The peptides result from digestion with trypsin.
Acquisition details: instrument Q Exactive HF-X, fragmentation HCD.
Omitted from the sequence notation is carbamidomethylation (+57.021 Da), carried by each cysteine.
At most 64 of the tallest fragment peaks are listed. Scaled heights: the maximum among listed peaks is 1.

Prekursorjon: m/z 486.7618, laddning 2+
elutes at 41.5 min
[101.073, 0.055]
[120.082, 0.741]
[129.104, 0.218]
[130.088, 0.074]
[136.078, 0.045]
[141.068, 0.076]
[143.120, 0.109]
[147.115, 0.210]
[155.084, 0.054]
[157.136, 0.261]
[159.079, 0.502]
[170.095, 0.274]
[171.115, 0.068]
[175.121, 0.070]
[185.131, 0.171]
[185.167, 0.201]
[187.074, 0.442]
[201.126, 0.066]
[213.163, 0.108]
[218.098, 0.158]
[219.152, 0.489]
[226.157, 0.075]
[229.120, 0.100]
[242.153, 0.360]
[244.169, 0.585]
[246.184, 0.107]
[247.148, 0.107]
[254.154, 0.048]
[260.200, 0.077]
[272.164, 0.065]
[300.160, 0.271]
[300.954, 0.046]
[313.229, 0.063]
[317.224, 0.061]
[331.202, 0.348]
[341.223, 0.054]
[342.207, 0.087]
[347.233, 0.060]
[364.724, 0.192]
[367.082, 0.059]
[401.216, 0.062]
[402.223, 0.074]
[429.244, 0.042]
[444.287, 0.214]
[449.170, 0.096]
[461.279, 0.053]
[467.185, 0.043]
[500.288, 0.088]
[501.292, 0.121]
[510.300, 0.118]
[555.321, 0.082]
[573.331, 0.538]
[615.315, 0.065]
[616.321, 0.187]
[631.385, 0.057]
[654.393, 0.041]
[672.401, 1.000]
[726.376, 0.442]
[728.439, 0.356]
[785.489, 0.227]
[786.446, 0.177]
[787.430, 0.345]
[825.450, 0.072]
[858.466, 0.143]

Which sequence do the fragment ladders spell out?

Precursor: m/z 486.7618; charge: 2+; neutral mass: 971.509 Da.

Start at 19.018 (water plus a proton) and follow the y series from the C-terminus:
y1 147.115: +128.097 = K
y2 260.200: +113.085 = L/I
y3 347.233: +87.033 = S
y4 510.300: +163.067 = Y
y6 726.376: +216.076 = maybe D + T, or E + S; order not shown
y7 825.450: +99.074 = V
Delta (MH+ - last y): 147.07 = F

That gives FV<216.076>YSLK; these steps do not settle the rest. Read L as L or I.

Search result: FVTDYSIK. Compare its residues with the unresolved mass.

Gap 216.076 -> TD (216.075)
Whole peptide: calculated 971.496 Da, measured 971.509.

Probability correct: 99%
Interpreted peaks: 120.082: immonium F, 219.152: a2, 726.376: y6, 129.104: y1-H2O, 147.115: y1, 510.300: y4, 247.148: b2, 260.200: y2, 130.088: y1-NH3, 825.450: y7, 347.233: y3, 136.078: immonium Y, 467.185: int(TDYS)
Probably mixed in: DAIVEISPK (2+), giving 187.074: b2, 244.169: y2, 300.160: b3, 331.202: y3, 444.287: y4, 573.331: y5, 672.401: y6, 785.489: y7